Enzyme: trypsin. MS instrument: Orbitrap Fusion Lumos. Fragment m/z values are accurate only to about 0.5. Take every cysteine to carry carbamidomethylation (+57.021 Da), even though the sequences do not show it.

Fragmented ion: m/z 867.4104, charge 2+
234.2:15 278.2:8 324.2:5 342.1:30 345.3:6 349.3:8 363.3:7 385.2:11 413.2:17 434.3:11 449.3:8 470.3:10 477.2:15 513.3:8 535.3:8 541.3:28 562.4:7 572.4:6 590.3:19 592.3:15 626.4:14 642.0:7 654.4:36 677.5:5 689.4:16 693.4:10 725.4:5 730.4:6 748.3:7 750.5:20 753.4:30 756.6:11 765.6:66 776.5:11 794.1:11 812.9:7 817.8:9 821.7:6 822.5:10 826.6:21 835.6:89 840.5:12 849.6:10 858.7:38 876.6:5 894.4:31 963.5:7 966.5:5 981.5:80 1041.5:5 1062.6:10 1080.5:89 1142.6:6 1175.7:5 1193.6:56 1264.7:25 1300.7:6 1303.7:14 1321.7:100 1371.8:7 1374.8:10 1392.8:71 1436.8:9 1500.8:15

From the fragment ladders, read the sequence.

A precursor at m/z 867.4104 with charge 2+ means a neutral mass of 1732.806 Da.

The y series goes from the C-terminus, and its starting value is water plus a proton (19.018):
y2 234.2: +215.2 = possibly K/Q + S, or N + T (order not shown)
y3 363.3: +129.1 = E
y4 434.3: +71.0 = A
y5 535.3: +101.0 = T
y6 592.3: +57.0 = G
y7 693.4: +101.1 = T
y8 750.5: +57.1 = G
y10 894.4: +143.9 = possibly G + S (order not shown)
y11 981.5: +87.1 = S
y12 1080.5: +99.0 = V
y13 1193.6: +113.1 = L/I
y14 1264.7: +71.1 = A
y15 1321.7: +57.0 = G
y16 1392.8: +71.1 = A
MH+ exceeds the last y ion by 341.0, corresponding to a gap of unknown composition

With a proton (1.007) as the starting point, the b ladder from the N-terminus reads:
b? 342.1: +341.1 = a gap of unknown composition
b? 413.2: +71.1 = A
b? 470.3: +57.1 = G
b? 541.3: +71.0 = A
b? 654.4: +113.1 = L/I
b? 753.4: +99.0 = V
b? 840.5: +87.1 = S
b? 1041.5: +201.0 = possibly N + S (order not shown)
b? 1142.6: +101.1 = T
b? 1300.7: +158.1 = possibly A + S, or G + T (order not shown)
b? 1371.8: +71.1 = A
b? 1500.8: +129.0 = E
Between the last b ion and the whole peptide (MH+ - H2O): 215.0 = possibly K/Q + S, or N + T (order not shown)

Sequence with mass gaps: (341.1 Da)AGALVS(143.9 Da)GTGTAE(215.2 Da). Leu and Ile weigh the same, so both are written L.

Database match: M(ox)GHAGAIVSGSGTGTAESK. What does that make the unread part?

M(ox)GH weighs 341.116, for the gap of 341.1.
GS weighs 144.053, for the gap of 143.9.
SK weighs 215.127, for the gap of 215.2.
Peptide mass: 1732.805 Da (calculated).

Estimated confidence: confident
Peak identities: 234.2 [y2] | 363.3 [y3] | 434.3 [y4] | 535.3 [y5] | 592.3 [y6] | 693.4 [y7] | 750.5 [y8] | 894.4 [y10] | 981.5 [y11] | 1080.5 [y12] | 1193.6 [y13] | 1264.7 [y14] | 1321.7 [y15] | 1392.8 [y16] | 765.6 [y17²⁺] | 794.1 [y18²⁺] | 342.1 [b3] | 413.2 [b4] | 470.3 [b5] | 541.3 [b6] | 654.4 [b7] | 753.4 [b8] | 840.5 [b9] | 449.3 [b10²⁺] | 1041.5 [b12] | 1142.6 [b13] | 1300.7 [b15] | 1371.8 [b16] | 1500.8 [b17] | 345.3 [y3-H2O] | 876.6 [y10-H2O] | 963.5 [y11-H2O] | 1062.6 [y12-H2O] | 1175.7 [y13-H2O] | 1303.7 [y15-H2O] | 1374.8 [y16-H2O] | 756.6 [y17-H2O²⁺] | 324.2 [b3-H2O] | 822.5 [b9-H2O] | 966.5 [b11-H2O] | 385.2 [a4] | 513.3 [a6] | 626.4 [a7] | 725.4 [a8] | 858.7 [precursor-H2O²⁺]